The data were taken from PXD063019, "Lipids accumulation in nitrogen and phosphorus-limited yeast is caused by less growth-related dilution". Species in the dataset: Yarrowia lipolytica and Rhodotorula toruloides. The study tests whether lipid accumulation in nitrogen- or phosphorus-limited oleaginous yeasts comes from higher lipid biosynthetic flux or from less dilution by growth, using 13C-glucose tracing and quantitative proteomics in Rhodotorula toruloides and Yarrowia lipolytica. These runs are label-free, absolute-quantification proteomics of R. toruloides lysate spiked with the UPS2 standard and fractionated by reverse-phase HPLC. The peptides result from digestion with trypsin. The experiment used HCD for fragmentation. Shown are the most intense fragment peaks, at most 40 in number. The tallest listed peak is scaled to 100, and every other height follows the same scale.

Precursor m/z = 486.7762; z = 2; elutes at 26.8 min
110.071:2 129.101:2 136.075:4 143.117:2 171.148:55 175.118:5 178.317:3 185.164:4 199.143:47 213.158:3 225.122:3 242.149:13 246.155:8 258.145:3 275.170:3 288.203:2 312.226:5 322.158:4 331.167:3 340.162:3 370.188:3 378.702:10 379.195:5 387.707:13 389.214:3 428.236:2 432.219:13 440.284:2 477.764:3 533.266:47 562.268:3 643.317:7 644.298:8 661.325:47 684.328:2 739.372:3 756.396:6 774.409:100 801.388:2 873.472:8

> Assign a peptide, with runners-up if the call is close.
VVLQTGEAR - 99%

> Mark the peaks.
171.148 (a2), 175.118 (y1), 185.164 (VL-CO internal), 199.143 (b2), 213.158 (VL internal), 242.149 (LQ internal), 246.155 (y2), 312.226 (b3), 322.158 (y6-H2O^2), 331.167 (y6^2), 378.702 (y7-H2O^2), 379.195 (y7-NH3^2), 387.707 (y7^2), 428.236 (y8-H2O^2), 432.219 (y4), 440.284 (b4), 477.764 (p-H2O^2), 533.266 (y5), 643.317 (y6-H2O), 644.298 (y6-NH3), 661.325 (y6), 756.396 (y7-H2O), 774.409 (y7), 873.472 (y8)

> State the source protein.
Uncharacterized protein (AAT19DRAFT_8654, A0A2T0AHW0, Rhodotorula toruloides), residues 69 to 77.